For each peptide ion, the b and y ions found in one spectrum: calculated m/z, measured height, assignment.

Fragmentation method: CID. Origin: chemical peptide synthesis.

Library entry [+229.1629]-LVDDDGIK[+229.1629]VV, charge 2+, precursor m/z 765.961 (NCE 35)
mass_to_charge:343.254; relInt:23; ion:b1+ / mass_to_charge:430.276; relInt:1; ion:y6++ / mass_to_charge:442.323; relInt:18; ion:b2+ /
mass_to_charge:557.350; relInt:73; ion:b3+ / mass_to_charge:574.413; relInt:22; ion:y3+ / mass_to_charge:657.887; relInt:100; ion:b8++ /
mass_to_charge:672.377; relInt:57; ion:b4+ / mass_to_charge:687.497; relInt:13; ion:y4+ / mass_to_charge:707.421; relInt:96; ion:b9++ /
mass_to_charge:744.518; relInt:100; ion:y5+ / mass_to_charge:787.404; relInt:94; ion:b5+ / mass_to_charge:844.425; relInt:12; ion:b6+ /
mass_to_charge:859.545; relInt:48; ion:y6+ / mass_to_charge:957.509; relInt:18; ion:b7+ / mass_to_charge:974.572; relInt:62; ion:y7+ /
mass_to_charge:1089.599; relInt:22; ion:y8+ / mass_to_charge:1188.667; relInt:25; ion:y9+

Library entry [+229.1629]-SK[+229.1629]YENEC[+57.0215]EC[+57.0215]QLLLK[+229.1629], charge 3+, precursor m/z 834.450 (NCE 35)
mass_to_charge:301.726; relInt:2; ion:y3++ / mass_to_charge:337.734; relInt:2; ion:b2++ / mass_to_charge:376.276; relInt:33; ion:y1+ /
mass_to_charge:419.265; relInt:2; ion:b3++ / mass_to_charge:483.787; relInt:10; ion:b4++ / mass_to_charge:489.360; relInt:48; ion:y2+ /
mass_to_charge:502.312; relInt:2; ion:y6++ / mass_to_charge:540.808; relInt:10; ion:b5++ / mass_to_charge:602.444; relInt:51; ion:y3+ /
mass_to_charge:605.329; relInt:19; ion:b6++ / mass_to_charge:674.460; relInt:2; ion:b2+ / mass_to_charge:685.345; relInt:16; ion:b7++ /
mass_to_charge:715.528; relInt:27; ion:y4+ / mass_to_charge:749.866; relInt:39; ion:b8++ / mass_to_charge:843.586; relInt:5; ion:y5+ /
mass_to_charge:893.911; relInt:56; ion:b10++ / mass_to_charge:950.453; relInt:100; ion:b11++ / mass_to_charge:966.566; relInt:3; ion:b4+ /
mass_to_charge:1003.617; relInt:12; ion:y6+ / mass_to_charge:1006.995; relInt:70; ion:b12++ / mass_to_charge:1063.537; relInt:29; ion:b13++ /
mass_to_charge:1080.609; relInt:3; ion:b5+ / mass_to_charge:1093.073; relInt:3; ion:y13++ / mass_to_charge:1132.660; relInt:5; ion:y7+ /
mass_to_charge:1209.652; relInt:6; ion:b6+ / mass_to_charge:1292.690; relInt:6; ion:y8+ / mass_to_charge:1369.682; relInt:2; ion:b7+ /
mass_to_charge:1498.725; relInt:4; ion:b8+ / mass_to_charge:1535.776; relInt:2; ion:y10+ / mass_to_charge:1658.755; relInt:1; ion:b9+

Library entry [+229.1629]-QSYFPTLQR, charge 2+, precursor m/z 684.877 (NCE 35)
mass_to_charge:303.178; relInt:2; ion:y2+ / mass_to_charge:358.229; relInt:35; ion:b1+ / mass_to_charge:381.219; relInt:2; ion:y6++ /
mass_to_charge:416.262; relInt:4; ion:y3+ / mass_to_charge:445.261; relInt:21; ion:b2+ / mass_to_charge:517.309; relInt:2; ion:y4+ /
mass_to_charge:608.324; relInt:48; ion:b3+ / mass_to_charge:614.362; relInt:46; ion:y5+ / mass_to_charge:755.393; relInt:100; ion:b4+ /
mass_to_charge:761.430; relInt:33; ion:y6+ / mass_to_charge:852.445; relInt:3; ion:b5+ / mass_to_charge:924.494; relInt:27; ion:y7+ /
mass_to_charge:953.493; relInt:30; ion:b6+ / mass_to_charge:1011.526; relInt:80; ion:y8+ / mass_to_charge:1066.577; relInt:22; ion:b7+ /
mass_to_charge:1194.636; relInt:28; ion:b8+

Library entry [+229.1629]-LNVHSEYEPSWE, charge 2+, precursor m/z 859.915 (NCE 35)
mass_to_charge:334.140; relInt:7; ion:y2+ / mass_to_charge:343.254; relInt:2; ion:b1+ / mass_to_charge:421.172; relInt:1; ion:y3+ /
mass_to_charge:455.253; relInt:3; ion:b6++ / mass_to_charge:457.297; relInt:2; ion:b2+ / mass_to_charge:518.225; relInt:42; ion:y4+ /
mass_to_charge:536.785; relInt:4; ion:b7++ / mass_to_charge:556.366; relInt:4; ion:b3+ / mass_to_charge:601.306; relInt:23; ion:b8++ /
mass_to_charge:647.267; relInt:3; ion:y5+ / mass_to_charge:649.833; relInt:13; ion:b9++ / mass_to_charge:693.424; relInt:25; ion:b4+ /
mass_to_charge:780.457; relInt:5; ion:b5+ / mass_to_charge:786.388; relInt:17; ion:b11++ / mass_to_charge:810.330; relInt:3; ion:y6+ /
mass_to_charge:909.499; relInt:10; ion:b6+ / mass_to_charge:1026.405; relInt:2; ion:y8+ / mass_to_charge:1072.562; relInt:16; ion:b7+ /
mass_to_charge:1163.464; relInt:2; ion:y9+ / mass_to_charge:1201.605; relInt:100; ion:b8+ / mass_to_charge:1385.690; relInt:2; ion:b10+